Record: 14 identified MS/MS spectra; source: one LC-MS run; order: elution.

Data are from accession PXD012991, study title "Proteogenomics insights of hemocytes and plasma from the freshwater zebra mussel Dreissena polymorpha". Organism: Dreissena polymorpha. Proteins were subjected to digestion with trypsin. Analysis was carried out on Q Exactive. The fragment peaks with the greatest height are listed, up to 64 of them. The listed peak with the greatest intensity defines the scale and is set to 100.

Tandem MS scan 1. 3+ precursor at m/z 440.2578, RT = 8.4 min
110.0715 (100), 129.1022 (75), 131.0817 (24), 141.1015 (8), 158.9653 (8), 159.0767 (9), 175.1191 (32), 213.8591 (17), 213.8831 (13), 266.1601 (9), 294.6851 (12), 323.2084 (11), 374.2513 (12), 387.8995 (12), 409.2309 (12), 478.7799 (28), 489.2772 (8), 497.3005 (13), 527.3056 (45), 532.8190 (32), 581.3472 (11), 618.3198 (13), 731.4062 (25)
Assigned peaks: 110.0715 imm. H; 175.1191 y1; 266.1601 b2; 294.6851 b5(2+); 323.2084 KPP internal; 374.2513 y3; 478.7799 y8(2+); 489.2772 y4; 527.3056 y9(2+); 618.3198 y5; 731.4062 y6
Proposed peptide: HKPPKLEDKAR (very strong)
Elemental formula: C58H99N19O16
Matched intensity: 56%
Backbone bonds with an ion: 7 of 10
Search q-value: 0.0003
Precursor neutral mass: 1317.752 Da

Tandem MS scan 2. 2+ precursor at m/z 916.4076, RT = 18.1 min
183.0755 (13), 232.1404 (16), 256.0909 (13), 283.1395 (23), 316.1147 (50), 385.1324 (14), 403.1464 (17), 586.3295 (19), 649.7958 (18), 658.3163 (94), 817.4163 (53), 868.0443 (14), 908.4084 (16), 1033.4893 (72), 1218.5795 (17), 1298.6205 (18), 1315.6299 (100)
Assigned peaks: 183.0755 b2-H2O; 232.1404 y2; 283.1395 PGQ internal; 316.1147 b3; 385.1324 b4-H2O; 403.1464 b4; 586.3295 y5; 658.3163 y13(2+); 817.4163 y8; 1033.4893 y10; 1218.5795 y12; 1315.6299 y13
Proposed peptide: [Acetyl]-SADSNPGQSEGSSPEKGR (strong)
Elemental formula: C71H114N24O33
Matched intensity: 86%
Backbone bonds with an ion: 8 of 17
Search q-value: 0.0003
Precursor neutral mass: 1830.801 Da

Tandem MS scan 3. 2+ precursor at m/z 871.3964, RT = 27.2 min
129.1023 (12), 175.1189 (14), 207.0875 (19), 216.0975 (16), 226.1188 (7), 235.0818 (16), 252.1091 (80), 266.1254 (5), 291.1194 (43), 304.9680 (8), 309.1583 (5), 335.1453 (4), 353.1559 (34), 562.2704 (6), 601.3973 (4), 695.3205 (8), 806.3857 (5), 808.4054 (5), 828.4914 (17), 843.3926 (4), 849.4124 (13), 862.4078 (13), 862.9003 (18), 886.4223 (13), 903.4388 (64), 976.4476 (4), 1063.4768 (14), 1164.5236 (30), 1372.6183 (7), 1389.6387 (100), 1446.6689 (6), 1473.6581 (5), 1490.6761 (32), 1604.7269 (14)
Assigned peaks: 175.1189 y1; 216.0975 NT internal; 226.1188 PQ internal; 235.0818 b2-NH3; 252.1091 b2; 335.1453 b3-H2O; 353.1559 b3; 562.2704 y4; 695.3205 y11(2+); 806.3857 y6; 886.4223 y7-NH3; 903.4388 y7; 1063.4768 y8; 1164.5236 y9; 1372.6183 y11-NH3; 1389.6387 y11; 1473.6581 y12-NH3; 1490.6761 y12; 1604.7269 y13
Proposed peptide: HNTPQTC[Carbamidomethyl]PPFHYSR (very strong)
Elemental formula: C76H108N24O22S
Matched intensity: 73%
Backbone bonds with an ion: 9 of 13
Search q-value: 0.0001
Precursor neutral mass: 1740.778 Da

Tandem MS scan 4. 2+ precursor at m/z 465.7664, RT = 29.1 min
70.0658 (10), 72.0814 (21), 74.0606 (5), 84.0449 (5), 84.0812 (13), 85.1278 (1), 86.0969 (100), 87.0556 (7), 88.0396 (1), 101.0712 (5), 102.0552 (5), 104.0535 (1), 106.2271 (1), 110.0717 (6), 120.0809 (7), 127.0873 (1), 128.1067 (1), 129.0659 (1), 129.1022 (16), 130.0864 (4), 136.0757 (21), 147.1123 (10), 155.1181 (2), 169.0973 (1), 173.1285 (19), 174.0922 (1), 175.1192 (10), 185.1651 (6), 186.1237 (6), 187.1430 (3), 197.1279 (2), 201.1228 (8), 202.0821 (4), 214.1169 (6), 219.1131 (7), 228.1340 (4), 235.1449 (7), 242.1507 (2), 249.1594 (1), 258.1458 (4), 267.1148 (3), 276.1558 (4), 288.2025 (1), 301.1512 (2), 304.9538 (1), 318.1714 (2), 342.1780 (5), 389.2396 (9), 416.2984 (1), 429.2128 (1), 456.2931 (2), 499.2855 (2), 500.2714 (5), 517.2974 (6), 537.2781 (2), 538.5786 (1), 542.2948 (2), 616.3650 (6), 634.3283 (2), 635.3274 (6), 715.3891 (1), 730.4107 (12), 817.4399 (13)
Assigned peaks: 72.0814 imm. V; 84.0449 imm. E-H2O; 84.0812 imm. K-NH3; 86.0969 imm. L/I; 87.0556 imm. N; 101.0712 imm. Q; 102.0552 imm. E; 129.1022 y1-H2O; 130.0864 y1-NH3; 147.1123 y1; 173.1285 a2; 186.1237 NV-CO internal; 201.1228 b2; 202.0821 SN internal; 214.1169 NV internal; 228.1340 VQ internal; 242.1507 QL internal; 258.1458 y2-H2O; 276.1558 y2; 301.1512 SNV internal; 342.1780 NVQ internal; 389.2396 y3; 499.2855 y4-H2O; 500.2714 y4-NH3; 517.2974 y4; 542.2948 b5; 616.3650 y5; 730.4107 y6; 817.4399 y7
Proposed peptide: LSNVQLEK (very strong)
Elemental formula: C40H71N11O14
Matched intensity: 71%
Backbone bonds with an ion: 7 of 7
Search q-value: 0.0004
Precursor neutral mass: 929.518 Da

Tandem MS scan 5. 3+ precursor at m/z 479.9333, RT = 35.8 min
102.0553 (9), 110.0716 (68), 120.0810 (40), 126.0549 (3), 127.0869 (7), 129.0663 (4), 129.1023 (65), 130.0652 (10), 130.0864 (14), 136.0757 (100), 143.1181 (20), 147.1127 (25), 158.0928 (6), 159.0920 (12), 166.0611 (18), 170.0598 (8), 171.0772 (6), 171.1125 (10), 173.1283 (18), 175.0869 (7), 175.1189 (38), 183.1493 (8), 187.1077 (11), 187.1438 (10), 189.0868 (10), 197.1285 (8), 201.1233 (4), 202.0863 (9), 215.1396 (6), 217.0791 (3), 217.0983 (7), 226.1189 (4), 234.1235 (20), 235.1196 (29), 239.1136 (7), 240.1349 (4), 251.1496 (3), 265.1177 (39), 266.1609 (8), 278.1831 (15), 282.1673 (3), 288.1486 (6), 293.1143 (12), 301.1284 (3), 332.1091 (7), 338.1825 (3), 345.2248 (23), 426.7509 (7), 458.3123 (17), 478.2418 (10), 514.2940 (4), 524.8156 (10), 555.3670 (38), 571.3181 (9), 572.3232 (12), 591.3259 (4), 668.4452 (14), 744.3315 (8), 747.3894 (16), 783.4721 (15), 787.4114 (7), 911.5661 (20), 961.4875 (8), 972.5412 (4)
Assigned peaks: 102.0553 imm. E; 110.0716 imm. H; 136.0757 imm. Y; 143.1181 LG-CO internal; 158.0928 y1-NH3; 171.1125 LG internal; 175.1189 y1; 235.1196 PH internal; 265.1177 a2; 266.1609 HK internal; 278.1831 y5(2+); 293.1143 b2; 345.2248 y3; 458.3123 y4; 478.2418 PHKD internal; 524.8156 y9(2+); 555.3670 y5; 591.3259 PHKDI internal; 668.4452 y6; 783.4721 y7; 911.5661 y8
Proposed peptide: YEPHKDIPLGIR (very strong)
Elemental formula: C66H104N18O18
Matched intensity: 53%
Backbone bonds with an ion: 9 of 11
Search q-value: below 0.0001
Precursor neutral mass: 1436.778 Da

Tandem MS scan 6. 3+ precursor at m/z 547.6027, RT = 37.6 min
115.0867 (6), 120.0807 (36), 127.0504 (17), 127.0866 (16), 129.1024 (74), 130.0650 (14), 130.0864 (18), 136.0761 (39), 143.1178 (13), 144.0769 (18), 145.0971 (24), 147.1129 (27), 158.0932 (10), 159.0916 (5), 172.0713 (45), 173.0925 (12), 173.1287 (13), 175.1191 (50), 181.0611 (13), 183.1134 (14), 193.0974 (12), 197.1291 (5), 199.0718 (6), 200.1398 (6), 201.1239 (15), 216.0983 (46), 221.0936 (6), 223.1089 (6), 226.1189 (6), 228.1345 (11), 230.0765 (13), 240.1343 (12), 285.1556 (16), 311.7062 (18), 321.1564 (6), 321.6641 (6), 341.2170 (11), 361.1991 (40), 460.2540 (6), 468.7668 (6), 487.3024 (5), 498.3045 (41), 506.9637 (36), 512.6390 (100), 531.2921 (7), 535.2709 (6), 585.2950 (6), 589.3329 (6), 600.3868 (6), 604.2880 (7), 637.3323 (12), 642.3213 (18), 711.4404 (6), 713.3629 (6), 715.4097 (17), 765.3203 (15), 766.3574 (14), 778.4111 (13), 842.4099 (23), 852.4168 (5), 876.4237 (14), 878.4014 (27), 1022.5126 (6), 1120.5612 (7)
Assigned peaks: 129.1024 y1-H2O; 130.0864 y1-NH3; 136.0761 imm. Y; 144.0769 a2; 147.1129 y1; 172.0713 b2; 285.1556 b3; 535.2709 y8(2+); 713.3629 y5; 778.4111 y6-CH4SO; 842.4099 y6; 1120.5612 y9-CH4SO
Proposed peptide: NGITADNLEQM[Oxidation]YKK (very strong)
Elemental formula: C69H113N19O25S
Matched intensity: 26%
Backbone bonds with an ion: 6 of 13
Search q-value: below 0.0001
Precursor neutral mass: 1639.786 Da

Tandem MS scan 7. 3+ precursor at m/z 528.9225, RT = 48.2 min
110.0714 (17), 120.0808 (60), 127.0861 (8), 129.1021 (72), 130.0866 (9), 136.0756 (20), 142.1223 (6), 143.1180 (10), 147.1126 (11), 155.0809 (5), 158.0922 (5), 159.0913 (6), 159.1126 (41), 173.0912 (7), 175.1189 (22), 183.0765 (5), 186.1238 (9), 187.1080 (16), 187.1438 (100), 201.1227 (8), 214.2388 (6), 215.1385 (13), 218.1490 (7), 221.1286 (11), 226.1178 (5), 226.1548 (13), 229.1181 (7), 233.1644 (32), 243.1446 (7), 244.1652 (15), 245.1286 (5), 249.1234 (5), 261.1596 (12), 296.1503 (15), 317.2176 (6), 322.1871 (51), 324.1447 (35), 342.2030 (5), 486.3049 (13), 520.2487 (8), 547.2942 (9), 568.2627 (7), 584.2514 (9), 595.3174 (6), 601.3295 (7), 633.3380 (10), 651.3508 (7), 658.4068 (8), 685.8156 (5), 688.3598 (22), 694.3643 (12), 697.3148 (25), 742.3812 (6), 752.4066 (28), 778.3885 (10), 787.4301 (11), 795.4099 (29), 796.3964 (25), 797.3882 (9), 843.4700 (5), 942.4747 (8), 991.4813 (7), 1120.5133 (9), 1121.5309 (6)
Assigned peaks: 120.0808 imm. F; 158.0922 y1-NH3; 175.1189 y1; 187.1438 a2; 215.1385 b2; 322.1871 y2; 520.2487 y4-CH4SO; 584.2514 y4; 633.3380 y5-CH4SO; 685.8156 y11(2+); 697.3148 b12-NH3(2+); 991.4813 y8-CH4SO
Proposed peptide: TISVEDDKIM[Oxidation]DFR (strong)
Elemental formula: C67H109N17O25S
Matched intensity: 32%
Backbone bonds with an ion: 4 of 12
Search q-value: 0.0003
Precursor neutral mass: 1583.746 Da

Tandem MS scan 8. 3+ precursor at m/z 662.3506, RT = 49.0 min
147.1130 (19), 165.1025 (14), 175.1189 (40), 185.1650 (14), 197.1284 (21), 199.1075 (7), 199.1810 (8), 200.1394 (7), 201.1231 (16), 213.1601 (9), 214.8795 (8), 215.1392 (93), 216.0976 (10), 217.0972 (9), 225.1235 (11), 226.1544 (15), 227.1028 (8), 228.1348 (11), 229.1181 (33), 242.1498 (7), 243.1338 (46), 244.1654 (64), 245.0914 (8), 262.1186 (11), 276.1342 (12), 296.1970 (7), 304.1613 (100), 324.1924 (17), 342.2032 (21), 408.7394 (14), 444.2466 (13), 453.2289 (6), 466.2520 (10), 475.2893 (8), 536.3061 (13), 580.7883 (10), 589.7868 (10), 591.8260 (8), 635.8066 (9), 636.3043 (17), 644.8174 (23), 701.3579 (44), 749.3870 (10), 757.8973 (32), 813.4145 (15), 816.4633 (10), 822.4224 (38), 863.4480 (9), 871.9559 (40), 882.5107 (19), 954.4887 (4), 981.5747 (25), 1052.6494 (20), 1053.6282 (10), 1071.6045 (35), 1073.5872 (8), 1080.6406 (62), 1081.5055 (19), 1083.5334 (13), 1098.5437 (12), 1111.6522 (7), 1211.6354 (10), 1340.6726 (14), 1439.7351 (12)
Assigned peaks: 175.1189 y1; 201.1231 VE-CO internal; 215.1392 a2; 225.1235 b2-H2O; 229.1181 VE internal; 242.1498 IQ internal; 243.1338 b2; 304.1613 y2; 324.1924 b3-H2O; 342.2032 b3; 408.7394 y6(2+); 466.2520 y7(2+); 580.7883 y9(2+); 635.8066 y10-H2O(2+); 636.3043 y10-NH3(2+); 644.8174 y10(2+); 701.3579 y11(2+); 749.3870 y12-NH3(2+); 757.8973 y12(2+); 813.4145 y13-H2O(2+); 816.4633 y6; 822.4224 y13(2+); 863.4480 y14-NH3(2+); 871.9559 y14(2+)
Proposed peptide: EIVELIQNDDKLRDER (very strong)
Elemental formula: C83H141N25O31
Matched intensity: 53%
Backbone bonds with an ion: 10 of 15
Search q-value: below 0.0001
Precursor neutral mass: 1984.030 Da
Further peaks fit a co-eluting peptide: IVVELRGDVVPK (2+), giving 147.1130 y1; 213.1601 b2; 244.1654 y2; 882.5107 b8; 981.5747 b9; 1080.6406 b10; 1111.6522 y10

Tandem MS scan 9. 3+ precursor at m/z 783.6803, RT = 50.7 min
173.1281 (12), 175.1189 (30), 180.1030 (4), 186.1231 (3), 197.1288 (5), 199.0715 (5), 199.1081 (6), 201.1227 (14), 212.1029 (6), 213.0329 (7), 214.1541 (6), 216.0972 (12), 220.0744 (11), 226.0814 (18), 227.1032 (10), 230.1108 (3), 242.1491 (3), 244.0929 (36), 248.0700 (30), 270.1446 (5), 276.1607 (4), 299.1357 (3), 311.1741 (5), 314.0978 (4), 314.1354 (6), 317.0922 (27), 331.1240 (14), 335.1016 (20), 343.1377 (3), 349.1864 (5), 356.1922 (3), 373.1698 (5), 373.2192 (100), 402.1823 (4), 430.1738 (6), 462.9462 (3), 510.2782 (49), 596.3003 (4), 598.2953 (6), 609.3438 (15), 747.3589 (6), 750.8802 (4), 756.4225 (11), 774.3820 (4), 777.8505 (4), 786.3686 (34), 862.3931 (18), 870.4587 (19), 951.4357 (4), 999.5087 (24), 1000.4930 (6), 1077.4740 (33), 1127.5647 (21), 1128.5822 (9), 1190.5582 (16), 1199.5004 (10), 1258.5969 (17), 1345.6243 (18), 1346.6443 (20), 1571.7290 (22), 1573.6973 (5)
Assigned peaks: 173.1281 SL-CO internal; 175.1189 y1; 199.1081 PT internal; 201.1227 SL internal; 216.0972 SQ internal; 220.0744 a2; 227.1032 PE internal; 244.0929 QD internal; 248.0700 b2; 314.1354 PES internal; 317.0922 b3-H2O; 331.1240 SQD internal; 335.1016 b3; 356.1922 y3-NH3; 373.2192 y3; 430.1738 b4-H2O; 510.2782 y4; 609.3438 y5; 756.4225 y6; 777.8505 y13-NH3(2+); 786.3686 y13(2+); 870.4587 y7; 951.4357 y16(2+); 999.5087 y8; 1127.5647 y9; 1258.5969 y10; 1345.6243 y11; 1571.7290 y13
Proposed peptide: SC[Carbamidomethyl]SLSQDPESMQENFVHPTR (very strong)
Elemental formula: C96H149N29O36S2
Matched intensity: 70%
Backbone bonds with an ion: 14 of 19
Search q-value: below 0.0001
Precursor neutral mass: 2348.019 Da

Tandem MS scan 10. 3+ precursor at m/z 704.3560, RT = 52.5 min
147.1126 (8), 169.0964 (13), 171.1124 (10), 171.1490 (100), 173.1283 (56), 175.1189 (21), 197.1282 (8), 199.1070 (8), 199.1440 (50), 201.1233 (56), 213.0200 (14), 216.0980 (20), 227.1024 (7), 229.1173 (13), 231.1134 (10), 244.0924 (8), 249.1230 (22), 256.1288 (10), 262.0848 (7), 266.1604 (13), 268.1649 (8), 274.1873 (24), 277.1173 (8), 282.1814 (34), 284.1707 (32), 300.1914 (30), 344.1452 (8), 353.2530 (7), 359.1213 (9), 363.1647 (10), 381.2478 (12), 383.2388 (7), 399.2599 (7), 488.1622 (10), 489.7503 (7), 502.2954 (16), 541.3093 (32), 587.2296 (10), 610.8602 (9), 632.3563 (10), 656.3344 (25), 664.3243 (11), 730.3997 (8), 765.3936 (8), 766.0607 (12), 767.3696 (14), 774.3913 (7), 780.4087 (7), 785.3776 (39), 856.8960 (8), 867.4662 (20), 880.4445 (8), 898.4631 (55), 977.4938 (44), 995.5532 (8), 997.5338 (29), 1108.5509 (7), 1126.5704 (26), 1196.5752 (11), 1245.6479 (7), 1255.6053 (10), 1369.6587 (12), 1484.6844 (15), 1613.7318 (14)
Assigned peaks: 147.1126 y1; 171.1490 a2; 173.1283 VT-CO internal; 199.1440 b2; 201.1233 VT internal; 216.0980 NE-CO internal; 229.1173 VE internal; 244.0924 NE internal; 266.1604 y2-H2O; 282.1814 b3-H2O; 284.1707 y2; 300.1914 b3; 344.1452 VED internal; 359.1213 EDN internal; 381.2478 b4-H2O; 383.2388 y3; 399.2599 b4; 488.1622 EDNE internal; 541.3093 y5; 656.3344 y6; 767.3696 y7-H2O; 785.3776 y7; 856.8960 y15(2+); 880.4445 y8-H2O; 898.4631 y8; 997.5338 y9; 1108.5509 y10-H2O; 1126.5704 y10; 1196.5752 b11-NH3; 1255.6053 y11; 1369.6587 y12; 1484.6844 y13; 1613.7318 y14
Proposed peptide: VVTVVEDNEEVLEDGTVHK (very strong)
Elemental formula: C90H147N23O35
Matched intensity: 68%
Backbone bonds with an ion: 16 of 18
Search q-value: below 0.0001
Precursor neutral mass: 2110.046 Da

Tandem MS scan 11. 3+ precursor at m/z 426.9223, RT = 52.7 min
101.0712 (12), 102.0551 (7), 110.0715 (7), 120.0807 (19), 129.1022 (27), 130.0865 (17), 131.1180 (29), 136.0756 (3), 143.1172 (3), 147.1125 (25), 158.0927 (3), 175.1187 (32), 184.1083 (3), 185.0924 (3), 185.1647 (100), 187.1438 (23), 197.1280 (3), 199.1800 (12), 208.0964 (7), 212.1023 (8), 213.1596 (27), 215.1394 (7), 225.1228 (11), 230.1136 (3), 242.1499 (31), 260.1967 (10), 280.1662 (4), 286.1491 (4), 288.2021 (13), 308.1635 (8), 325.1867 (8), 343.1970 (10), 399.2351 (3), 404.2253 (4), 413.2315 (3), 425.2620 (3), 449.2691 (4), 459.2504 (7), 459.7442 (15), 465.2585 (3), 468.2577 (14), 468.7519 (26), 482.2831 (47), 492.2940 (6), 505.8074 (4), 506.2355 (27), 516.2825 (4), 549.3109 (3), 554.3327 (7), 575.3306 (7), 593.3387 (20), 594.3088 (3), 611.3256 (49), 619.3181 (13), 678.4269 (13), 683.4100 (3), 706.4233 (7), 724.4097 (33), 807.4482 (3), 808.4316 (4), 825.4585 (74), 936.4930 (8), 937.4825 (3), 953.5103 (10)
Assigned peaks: 101.0712 imm. Q; 102.0551 imm. E; 110.0715 imm. H; 158.0927 y1-NH3; 175.1187 y1; 185.1647 a2; 187.1438 TL-CO internal; 197.1280 TL-H2O internal; 212.1023 QT-H2O internal; 213.1596 b2; 215.1394 TL internal; 230.1136 QT internal; 242.1499 LQ internal; 288.2021 y2; 325.1867 LQT-H2O internal; 343.1970 LQT internal; 404.2253 y7-H2O(2+); 413.2315 y7(2+); 425.2620 y3; 465.2585 y4-NH3; 468.2577 y8-H2O(2+); 468.7519 y8-NH3(2+); 482.2831 y4; 611.3256 y5; 724.4097 y6; 807.4482 y7-H2O; 808.4316 y7-NH3; 825.4585 y7; 936.4930 y8-NH3; 953.5103 y8
Proposed peptide: VILQTLEGHLR (very strong)
Elemental formula: C57H99N17O16
Matched intensity: 63%
Backbone bonds with an ion: 9 of 10
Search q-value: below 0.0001
Precursor neutral mass: 1277.745 Da

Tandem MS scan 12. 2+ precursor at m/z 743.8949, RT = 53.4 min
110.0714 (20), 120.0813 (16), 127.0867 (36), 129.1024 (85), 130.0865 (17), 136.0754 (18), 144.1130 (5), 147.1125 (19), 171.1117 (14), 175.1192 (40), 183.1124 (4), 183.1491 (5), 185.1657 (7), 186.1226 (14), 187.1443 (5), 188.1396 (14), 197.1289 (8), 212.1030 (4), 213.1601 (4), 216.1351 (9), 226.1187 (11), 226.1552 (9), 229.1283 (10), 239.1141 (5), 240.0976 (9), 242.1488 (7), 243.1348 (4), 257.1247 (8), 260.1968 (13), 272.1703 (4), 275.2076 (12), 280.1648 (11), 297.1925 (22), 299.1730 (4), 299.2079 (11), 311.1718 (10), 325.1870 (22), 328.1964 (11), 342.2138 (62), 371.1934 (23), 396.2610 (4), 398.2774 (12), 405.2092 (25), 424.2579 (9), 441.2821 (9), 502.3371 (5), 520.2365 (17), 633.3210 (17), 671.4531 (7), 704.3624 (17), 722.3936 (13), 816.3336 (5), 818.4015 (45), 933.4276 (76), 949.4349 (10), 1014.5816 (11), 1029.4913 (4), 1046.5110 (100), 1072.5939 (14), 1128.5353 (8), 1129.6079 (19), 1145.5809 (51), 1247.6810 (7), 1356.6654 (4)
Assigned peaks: 129.1024 y1-H2O; 130.0865 y1-NH3; 147.1125 y1; 260.1968 y2; 441.2821 y8-H2O(2+); 520.2365 b9-H2O(2+); 671.4531 y6; 816.3336 b7; 1014.5816 y9
Proposed peptide: DDNKDEVIQAVIK (strong)
Elemental formula: C63H107N17O24
Matched intensity: 17%
Backbone bonds with an ion: 4 of 12
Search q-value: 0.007
Precursor neutral mass: 1485.775 Da

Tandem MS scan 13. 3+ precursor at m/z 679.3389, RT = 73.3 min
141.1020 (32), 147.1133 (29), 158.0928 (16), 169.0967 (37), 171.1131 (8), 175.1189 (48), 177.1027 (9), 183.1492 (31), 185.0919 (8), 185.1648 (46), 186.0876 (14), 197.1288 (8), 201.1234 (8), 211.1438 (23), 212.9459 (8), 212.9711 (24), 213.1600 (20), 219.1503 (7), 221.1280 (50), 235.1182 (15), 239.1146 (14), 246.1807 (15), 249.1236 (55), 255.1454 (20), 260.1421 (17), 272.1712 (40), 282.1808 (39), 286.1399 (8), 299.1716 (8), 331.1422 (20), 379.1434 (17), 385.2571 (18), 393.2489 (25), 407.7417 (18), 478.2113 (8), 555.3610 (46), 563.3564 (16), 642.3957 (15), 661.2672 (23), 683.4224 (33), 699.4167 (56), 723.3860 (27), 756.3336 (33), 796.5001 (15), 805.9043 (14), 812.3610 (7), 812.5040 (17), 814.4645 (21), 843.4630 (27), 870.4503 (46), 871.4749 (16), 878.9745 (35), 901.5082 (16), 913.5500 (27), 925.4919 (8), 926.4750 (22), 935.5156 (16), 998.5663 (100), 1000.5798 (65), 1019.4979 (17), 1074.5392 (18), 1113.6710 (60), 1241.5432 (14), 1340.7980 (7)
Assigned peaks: 147.1133 y1; 185.1648 a2; 197.1288 y3(2+); 213.1600 b2; 246.1807 y2; 282.1808 y5(2+); 393.2489 y3; 563.3564 y5; 723.3860 y6; 870.4503 y7; 1019.4979 b10; 1074.5392 y9
Proposed peptide: VLPHDNNTAGFFC[Carbamidomethyl]AVFVK (very strong)
Elemental formula: C94H138N24O25S
Matched intensity: 19%
Backbone bonds with an ion: 9 of 17
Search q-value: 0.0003
Precursor neutral mass: 2034.995 Da

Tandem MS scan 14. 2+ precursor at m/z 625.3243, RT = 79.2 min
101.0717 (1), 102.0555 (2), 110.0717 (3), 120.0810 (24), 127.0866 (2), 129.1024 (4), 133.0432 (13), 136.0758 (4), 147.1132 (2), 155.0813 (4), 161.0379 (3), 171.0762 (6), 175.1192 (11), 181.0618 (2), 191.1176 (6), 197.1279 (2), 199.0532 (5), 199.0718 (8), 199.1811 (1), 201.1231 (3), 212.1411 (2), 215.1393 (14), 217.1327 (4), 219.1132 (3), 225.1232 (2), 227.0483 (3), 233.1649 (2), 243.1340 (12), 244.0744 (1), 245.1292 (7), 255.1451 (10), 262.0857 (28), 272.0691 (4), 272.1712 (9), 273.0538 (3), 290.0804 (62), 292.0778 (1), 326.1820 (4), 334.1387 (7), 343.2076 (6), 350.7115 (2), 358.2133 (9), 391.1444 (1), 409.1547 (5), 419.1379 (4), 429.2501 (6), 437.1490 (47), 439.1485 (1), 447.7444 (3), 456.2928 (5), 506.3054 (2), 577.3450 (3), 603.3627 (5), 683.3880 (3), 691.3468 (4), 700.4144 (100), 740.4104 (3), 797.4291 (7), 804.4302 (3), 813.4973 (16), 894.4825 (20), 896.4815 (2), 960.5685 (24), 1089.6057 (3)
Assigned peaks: 102.0555 imm. E; 120.0810 imm. F; 133.0432 a1; 175.1192 y1; 217.1327 PF-CO internal; 245.1292 PF internal; 255.1451 y2-NH3; 262.0857 a2; 272.0691 b2-H2O; 272.1712 y2; 290.0804 b2; 326.1820 y3-NH3; 343.2076 y3; 350.7115 y6(2+); 358.2133 FLP internal; 409.1547 a3; 419.1379 b3-H2O; 429.2501 PFLA internal; 437.1490 b3; 456.2928 y4; 603.3627 y5; 683.3880 y6-NH3; 700.4144 y6; 813.4973 y7; 960.5685 y8; 1089.6057 y9
Proposed peptide: C[Carbamidomethyl]EFLPFLAPR (very strong)
Elemental formula: C59H88N14O14S
Matched intensity: 72%
Backbone bonds with an ion: 9 of 9
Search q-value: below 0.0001
Precursor neutral mass: 1248.634 Da